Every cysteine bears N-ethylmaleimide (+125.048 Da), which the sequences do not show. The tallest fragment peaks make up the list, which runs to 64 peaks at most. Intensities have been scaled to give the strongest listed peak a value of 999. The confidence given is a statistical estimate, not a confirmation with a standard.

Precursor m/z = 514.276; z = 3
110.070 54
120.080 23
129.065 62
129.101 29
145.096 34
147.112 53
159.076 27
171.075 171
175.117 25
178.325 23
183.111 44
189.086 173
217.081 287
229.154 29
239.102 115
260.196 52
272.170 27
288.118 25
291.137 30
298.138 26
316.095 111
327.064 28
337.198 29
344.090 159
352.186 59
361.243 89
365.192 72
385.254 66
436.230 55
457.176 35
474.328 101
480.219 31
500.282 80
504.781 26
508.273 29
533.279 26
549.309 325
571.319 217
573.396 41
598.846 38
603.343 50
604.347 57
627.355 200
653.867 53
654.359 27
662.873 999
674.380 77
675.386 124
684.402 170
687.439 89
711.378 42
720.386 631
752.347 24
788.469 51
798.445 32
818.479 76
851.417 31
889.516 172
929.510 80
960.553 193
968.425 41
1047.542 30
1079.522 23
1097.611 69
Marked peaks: 147.11 = y1, 260.20 = y2, 361.24 = y3, 474.33 = y4, 573.40 = y5, 687.44 = y6, 818.48 = y7, 889.52 = y8, 960.55 = y9, 1097.61 = y10, 549.31 = y10++, 598.85 = y11++, 627.36 = y12++, 662.87 = y13++, 720.39 = y14++, 217.08 = b2, 288.12 = b3, 291.14 = b6++, 968.43 = b10, 129.10 = y1-H2O, 229.15 = y4-NH3++, 653.87 = y13-H2O++, 654.36 = y13-NH3++, 711.38 = y14-H2O++, 189.09 = a2, 508.27 = precursor-H2O+++, 129.07 = internal AG, 365.19 = internal AGVH, 110.07 = imm H
Candidate sequences:
  TDAGVHAAMNVLTLK (0.99)
Mods: none; Elemental formula: C66H113N19O21S; Monoisotopic mass: 1539.8079 Da; Bond coverage: 14 of 14; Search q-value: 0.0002

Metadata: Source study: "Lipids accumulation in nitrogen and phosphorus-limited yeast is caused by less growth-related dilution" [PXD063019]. Organisms in this study: Yarrowia lipolytica and Rhodotorula toruloides. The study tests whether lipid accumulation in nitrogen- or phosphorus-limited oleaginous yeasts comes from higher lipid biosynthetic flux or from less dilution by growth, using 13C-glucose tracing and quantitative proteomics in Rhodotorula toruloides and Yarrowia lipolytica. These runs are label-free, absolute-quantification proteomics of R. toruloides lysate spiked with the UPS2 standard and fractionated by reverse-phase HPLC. Conditions of this sample: strain: IFO0880; material: cells; method: label-free data-dependent acquisition, Orbitrap Fusion Lumos. Digestion of the proteins employed trypsin. Fragmentation was done with HCD.